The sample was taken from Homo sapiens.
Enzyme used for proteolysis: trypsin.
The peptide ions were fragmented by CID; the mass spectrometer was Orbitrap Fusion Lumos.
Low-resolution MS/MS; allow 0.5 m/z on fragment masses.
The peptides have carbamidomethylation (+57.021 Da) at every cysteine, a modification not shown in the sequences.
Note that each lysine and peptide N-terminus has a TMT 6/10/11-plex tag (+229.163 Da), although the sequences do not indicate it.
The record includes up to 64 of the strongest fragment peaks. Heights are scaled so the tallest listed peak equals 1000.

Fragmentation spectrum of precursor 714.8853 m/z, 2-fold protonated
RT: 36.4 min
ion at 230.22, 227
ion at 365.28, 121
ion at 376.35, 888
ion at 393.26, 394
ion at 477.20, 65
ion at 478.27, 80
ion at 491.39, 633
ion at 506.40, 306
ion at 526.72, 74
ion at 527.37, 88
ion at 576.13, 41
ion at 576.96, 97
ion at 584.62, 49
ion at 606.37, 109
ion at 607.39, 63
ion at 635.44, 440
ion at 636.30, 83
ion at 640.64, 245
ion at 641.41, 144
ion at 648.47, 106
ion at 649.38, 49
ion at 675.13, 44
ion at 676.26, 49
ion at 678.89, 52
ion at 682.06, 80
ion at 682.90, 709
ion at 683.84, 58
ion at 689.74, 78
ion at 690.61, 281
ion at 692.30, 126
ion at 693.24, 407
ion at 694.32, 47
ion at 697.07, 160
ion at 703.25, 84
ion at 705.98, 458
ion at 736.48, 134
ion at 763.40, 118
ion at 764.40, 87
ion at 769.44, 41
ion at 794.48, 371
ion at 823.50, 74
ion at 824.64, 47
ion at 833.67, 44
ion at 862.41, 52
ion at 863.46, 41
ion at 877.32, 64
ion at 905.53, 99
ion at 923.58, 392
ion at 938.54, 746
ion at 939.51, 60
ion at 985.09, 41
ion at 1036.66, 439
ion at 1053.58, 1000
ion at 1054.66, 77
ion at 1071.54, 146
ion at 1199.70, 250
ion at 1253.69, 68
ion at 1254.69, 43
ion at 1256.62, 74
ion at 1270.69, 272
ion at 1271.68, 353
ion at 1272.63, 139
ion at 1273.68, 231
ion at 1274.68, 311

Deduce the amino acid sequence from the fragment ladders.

Precursor neutral mass is 1427.756 Da (m/z 714.8853, charge state 2+).

y ions in order from the C-terminus, measured from water plus a proton (19.018):
y1 376.35: +357.33 = K(+229.16)
y2 491.39: +115.04 = D
y3 606.37: +114.98 = D
y4 693.24: +86.87 = S
y5 794.48: +101.24 = T
y6 923.58: +129.10 = E
y7 1036.66: +113.08 = L/I
Delta (MH+ - last y): 392.10 = Y with the terminal +229.16

b ions, from the N-terminus, starting at a proton (1.007):
b1 393.26: +392.25 = Y with the terminal +229.16
b2 506.40: +113.14 = L/I
b3 635.44: +129.04 = E
b4 736.48: +101.04 = T
b5 823.50: +87.02 = S
b6 938.54: +115.04 = D
b7 1053.58: +115.04 = D
From the last b ion to the whole peptide (MH+, less water): 357.17 = K(+229.16)

With a calculated mass of 1427.755 Da, YIETSDDK is the matched peptide. These steps cannot tell L from I.

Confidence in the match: firm
What each peak is: {"a1": 365.28, "y1": 376.35, "b1": 393.26, "a2": 478.27, "y2": 491.39, "b2": 506.40, "y3": 606.37, "b3": 635.44, "b3 iso1": 636.30, "y4": 693.24, "y4 iso1": 694.32, "precursor-H2O^2": 705.98, "b4": 736.48, "y5": 794.48, "b5": 823.50, "b5 iso1": 824.64, "y6-H2O": 905.53, "y6": 923.58, "b6": 938.54, "b6 iso1": 939.51, "y7": 1036.66, "b7": 1053.58, "b7 iso1": 1054.66}